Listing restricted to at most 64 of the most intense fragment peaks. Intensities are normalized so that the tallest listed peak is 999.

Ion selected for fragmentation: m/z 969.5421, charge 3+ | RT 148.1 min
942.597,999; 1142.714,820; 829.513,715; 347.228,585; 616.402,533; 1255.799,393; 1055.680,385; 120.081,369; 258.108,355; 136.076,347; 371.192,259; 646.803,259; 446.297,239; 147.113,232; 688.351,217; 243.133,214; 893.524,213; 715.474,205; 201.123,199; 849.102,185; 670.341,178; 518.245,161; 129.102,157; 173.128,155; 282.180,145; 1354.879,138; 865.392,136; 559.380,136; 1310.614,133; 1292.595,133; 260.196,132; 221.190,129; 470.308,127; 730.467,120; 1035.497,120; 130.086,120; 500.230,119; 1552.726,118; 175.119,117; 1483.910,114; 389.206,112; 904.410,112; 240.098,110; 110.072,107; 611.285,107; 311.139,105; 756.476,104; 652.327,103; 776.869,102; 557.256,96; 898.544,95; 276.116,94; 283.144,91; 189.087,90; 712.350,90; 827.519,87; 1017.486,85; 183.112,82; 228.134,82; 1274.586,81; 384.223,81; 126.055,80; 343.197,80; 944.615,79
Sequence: STSIEGLTDSFTALEVLSLINVGLVSLK (90%)
Mods: none; Chemical formula: C130H220N30O44; Precursor mass error: +5.0 ppm; Share of listed intensity explained: 71%; Order not shown by the fragments: S1-T2, G6-L7, T8-A13
Ions assigned:
  120.081 imm(F)
  129.102 y1-H2O
  130.086 y1-NH3
  147.113 y1
  173.128 int. SI-CO
  183.112 int. SI-H2O
  189.087 b2
  201.123 int. SI
  228.134 int. IN
  243.133 int. IE
  258.108 b3-H2O
  260.196 y2
  276.116 b3
  347.228 y3
  371.192 b4-H2O
  384.223 int. INVG
  389.206 b4
  446.297 y4
  500.230 b5-H2O
  518.245 b5
  557.256 b6-H2O
  559.380 y5
  616.402 y6
  670.341 b7-H2O
  688.351 b7
  715.474 y7
  829.513 y8
  942.597 y9
  1055.680 y10
  1142.714 y11
  1255.799 y12
  1292.595 b13-H2O
  1310.614 b13
  1483.910 y14
  1552.726 b15

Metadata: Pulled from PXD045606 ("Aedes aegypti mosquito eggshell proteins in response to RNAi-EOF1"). Derived from Aedes aegypti aegypti. Experimental condition: material: eggshell from mature ovarian follicles; extract: 6 M guanidine hydrochloride extraction, gel band; time: 4 days after blood meal. Protease for the digest: trypsin. The data come from Q Exactive Plus.